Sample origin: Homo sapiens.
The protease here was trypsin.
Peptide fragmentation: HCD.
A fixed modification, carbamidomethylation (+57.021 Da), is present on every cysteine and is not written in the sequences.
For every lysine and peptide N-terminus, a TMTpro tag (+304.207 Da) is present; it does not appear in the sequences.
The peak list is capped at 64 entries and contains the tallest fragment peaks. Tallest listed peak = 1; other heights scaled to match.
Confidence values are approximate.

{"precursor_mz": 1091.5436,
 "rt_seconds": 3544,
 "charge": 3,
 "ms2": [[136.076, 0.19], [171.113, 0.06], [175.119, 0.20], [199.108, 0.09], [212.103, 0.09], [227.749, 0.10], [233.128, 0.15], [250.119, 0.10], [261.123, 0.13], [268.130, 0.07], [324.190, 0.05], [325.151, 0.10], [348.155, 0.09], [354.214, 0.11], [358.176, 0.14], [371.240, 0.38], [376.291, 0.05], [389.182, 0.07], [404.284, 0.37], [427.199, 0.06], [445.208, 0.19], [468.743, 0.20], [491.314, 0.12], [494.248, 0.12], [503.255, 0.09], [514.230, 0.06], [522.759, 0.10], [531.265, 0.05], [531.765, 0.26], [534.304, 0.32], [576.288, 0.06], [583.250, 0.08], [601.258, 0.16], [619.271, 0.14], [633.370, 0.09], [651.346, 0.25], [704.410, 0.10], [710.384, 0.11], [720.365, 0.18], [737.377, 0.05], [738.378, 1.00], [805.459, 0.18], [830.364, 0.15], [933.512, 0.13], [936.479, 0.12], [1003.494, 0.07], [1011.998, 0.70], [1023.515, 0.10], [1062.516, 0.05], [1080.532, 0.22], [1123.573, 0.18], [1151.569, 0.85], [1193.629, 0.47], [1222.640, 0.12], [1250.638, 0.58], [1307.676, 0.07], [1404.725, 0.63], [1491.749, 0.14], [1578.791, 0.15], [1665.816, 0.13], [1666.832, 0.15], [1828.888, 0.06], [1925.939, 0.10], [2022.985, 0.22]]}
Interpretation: VSCSPTSGAVPPYSSSPNPYQTAVYPVR 99%
Molecular formula: C139[13C]7H223N35[15N]2O46S | Monoisotopic mass: 3271.6144 Da | Precursor mass error: -1.7 ppm | Share of listed intensity explained: 85% | Protein: Myelin-associated neurite-outgrowth inhibitor (FAM168B, A1KXE4) | Precursor neutral mass: 3271.609 Da | Stretches of unproven order: P5-T6, P19-Y20, P26-V27
What each peak is: 175.119 = y1 | 371.240 = y3 | 534.304 = y4 | 633.370 = y5 | 704.410 = y6 | 805.459 = y7 | 933.512 = y8 | 1193.629 = y10 | 1307.676 = y11 | 1404.725 = y12 | 1491.749 = y13 | 1578.791 = y14 | 1665.816 = y15 | 1828.888 = y16 | 1925.939 = y17 | 2022.985 = y18 | 1011.998 = y18++ | 404.284 = b1 | 491.314 = b2 | 651.346 = b3 | 738.378 = b4 | 936.479 = b6 | 1023.515 = b7 | 1080.532 = b8 | 1151.569 = b9 | 1250.638 = b10 | 354.214 = y3-NH3 | 737.377 = y13-H2O++ | 1003.494 = y18-NH3++ | 720.365 = b4-H2O | 1062.516 = b8-H2O | 376.291 = a1 | 710.384 = a4 | 1123.573 = a9 | 1222.640 = a10 | 171.113 = internal-AV | 199.108 = internal-PT | 212.103 = internal-PN | 233.128 = internal-PY-CO | 261.123 = internal-PY | 348.155 = internal-PYS | 358.176 = internal-PPY | 389.182 = internal-PYQ | 445.208 = internal-PPYS | 619.271 = internal-PPYSSS | 136.076 = imm(Y) | 1666.832 = y15 iso1